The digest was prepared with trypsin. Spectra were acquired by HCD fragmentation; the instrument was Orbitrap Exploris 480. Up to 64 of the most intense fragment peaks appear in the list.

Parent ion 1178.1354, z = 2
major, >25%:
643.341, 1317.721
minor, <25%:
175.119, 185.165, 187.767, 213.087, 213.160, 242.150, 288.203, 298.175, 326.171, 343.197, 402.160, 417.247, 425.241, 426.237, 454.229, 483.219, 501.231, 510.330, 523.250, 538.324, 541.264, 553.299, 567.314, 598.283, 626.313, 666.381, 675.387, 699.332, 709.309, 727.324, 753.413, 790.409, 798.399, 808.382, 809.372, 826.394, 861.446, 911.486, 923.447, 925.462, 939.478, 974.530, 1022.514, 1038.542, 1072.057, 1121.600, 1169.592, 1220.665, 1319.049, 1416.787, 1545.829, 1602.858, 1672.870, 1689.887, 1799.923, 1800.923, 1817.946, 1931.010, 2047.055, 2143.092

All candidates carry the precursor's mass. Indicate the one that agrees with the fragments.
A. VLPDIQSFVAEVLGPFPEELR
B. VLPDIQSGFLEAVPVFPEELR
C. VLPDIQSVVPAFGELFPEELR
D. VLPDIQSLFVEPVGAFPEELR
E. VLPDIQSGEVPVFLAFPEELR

Option E, VLPDIQSGEVPVFLAFPEELR.

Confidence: 0.99
Annotation:
m/z 175.119: y1
m/z 288.203: y2
m/z 417.247: y3
m/z 643.341: y5
m/z 790.409: y6
m/z 861.446: y7
m/z 974.530: y8
m/z 1121.600: y9
m/z 1220.665: y10
m/z 1317.721: y11
m/z 1416.787: y12
m/z 1545.829: y13
m/z 1602.858: y14
m/z 1689.887: y15
m/z 1817.946: y16
m/z 1931.010: y17
m/z 2143.092: y19
m/z 1072.057: y19++
m/z 213.160: b2
m/z 425.241: b4
m/z 538.324: b5
m/z 666.381: b6
m/z 753.413: b7
m/z 939.478: b9
m/z 1038.542: b10
m/z 626.313: y5-NH3
m/z 1672.870: y15-NH3
m/z 1799.923: y16-H2O
m/z 1800.923: y16-NH3
m/z 185.165: a2
m/z 510.330: a5
m/z 911.486: a9
m/z 213.087: internal PD
m/z 242.150: internal IQ
m/z 326.171: internal LPD
m/z 402.160: internal QSGE
m/z 454.229: internal PDIQ
m/z 541.264: internal PDIQS
m/z 598.283: internal PDIQSG
m/z 675.387: internal PVFLAF